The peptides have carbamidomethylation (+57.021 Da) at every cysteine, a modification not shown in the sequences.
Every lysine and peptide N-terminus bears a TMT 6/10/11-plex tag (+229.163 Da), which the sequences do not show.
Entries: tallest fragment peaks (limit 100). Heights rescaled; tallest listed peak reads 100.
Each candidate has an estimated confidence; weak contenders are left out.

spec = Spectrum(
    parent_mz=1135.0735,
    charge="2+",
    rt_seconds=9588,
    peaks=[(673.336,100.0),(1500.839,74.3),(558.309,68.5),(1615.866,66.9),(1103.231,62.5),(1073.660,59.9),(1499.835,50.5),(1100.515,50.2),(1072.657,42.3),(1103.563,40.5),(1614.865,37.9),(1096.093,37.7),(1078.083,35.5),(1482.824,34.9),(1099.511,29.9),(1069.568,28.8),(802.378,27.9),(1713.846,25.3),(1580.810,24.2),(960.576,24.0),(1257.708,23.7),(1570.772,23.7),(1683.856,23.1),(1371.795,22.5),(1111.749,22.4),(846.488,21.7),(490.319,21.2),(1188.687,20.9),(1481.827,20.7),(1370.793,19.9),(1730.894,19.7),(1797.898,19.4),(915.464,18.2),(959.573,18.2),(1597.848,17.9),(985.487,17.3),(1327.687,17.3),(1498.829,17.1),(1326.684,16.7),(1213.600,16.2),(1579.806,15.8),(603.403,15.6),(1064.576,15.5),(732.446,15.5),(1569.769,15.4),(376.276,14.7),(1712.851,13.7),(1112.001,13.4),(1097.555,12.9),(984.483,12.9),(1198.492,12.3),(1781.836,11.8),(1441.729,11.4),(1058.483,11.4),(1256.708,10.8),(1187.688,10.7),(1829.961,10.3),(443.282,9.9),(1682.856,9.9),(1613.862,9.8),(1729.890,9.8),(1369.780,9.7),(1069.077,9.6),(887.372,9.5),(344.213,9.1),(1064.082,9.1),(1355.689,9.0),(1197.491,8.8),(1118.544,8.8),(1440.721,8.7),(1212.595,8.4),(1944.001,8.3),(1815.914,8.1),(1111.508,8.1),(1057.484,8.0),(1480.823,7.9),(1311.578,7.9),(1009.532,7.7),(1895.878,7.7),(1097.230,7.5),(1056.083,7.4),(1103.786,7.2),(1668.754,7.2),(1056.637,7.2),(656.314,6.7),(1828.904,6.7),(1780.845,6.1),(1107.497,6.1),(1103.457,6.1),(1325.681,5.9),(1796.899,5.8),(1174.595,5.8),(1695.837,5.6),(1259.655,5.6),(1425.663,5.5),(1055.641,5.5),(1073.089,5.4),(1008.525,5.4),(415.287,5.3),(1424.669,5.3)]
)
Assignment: NVDDEIS(ph)DILNEINK
P(correct): 0.99
Next best: none in contention
Protein: Transcription factor 25, putative (PF3D7_0506800, Q8I434)
Location: 127-141
Species: Plasmodium falciparum
Order not fixed by the main ion series: none
Peak identities:
- 673.336: b4
- 558.309: b3
- 1072.657: y7
- 1099.511: b8-H3PO4
- 802.378: b5
- 846.488: y5
- 490.319: y2
- 915.464: b6
- 959.573: y6
- 1498.829: y11-H3PO4
- 603.403: y3
- 732.446: y4
- 376.276: y1
- 984.483: b7-H3PO4
- 1198.492: b8 13C
- 1256.708: y9-H3PO4
- 1187.688: y8
- 443.282: b2
- 1613.862: y12-H3PO4
- 1369.780: y10-H3PO4
- 344.213: b1
- 1197.491: b8
- 1212.595: b9-H3PO4
- 656.314: b4-NH3
- 1325.681: b10-H3PO4
- 415.287: a2

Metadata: Origin (species): Plasmodium falciparum 3D7. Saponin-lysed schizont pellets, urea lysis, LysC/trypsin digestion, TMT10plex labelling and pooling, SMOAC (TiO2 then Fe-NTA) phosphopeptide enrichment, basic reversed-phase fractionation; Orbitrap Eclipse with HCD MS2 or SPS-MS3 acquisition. Sample details: strain: 3D7 DiCre PP7-HA:loxP; material: schizonts (saponin-lysed parasite pellet); medium: RPMI 1640 with Albumax II in human erythrocytes; extract: SMOAC phosphopeptide enrichment, basic reversed-phase fractionation; tmt channels: vehicle (DMSO) vs rapamycin-induced PP7 disruption, 5 each; fraction: fraction 4. The proteins were cleaved with trypsin. The measurements used Orbitrap Eclipse as the mass spectrometer and CID for fragmentation.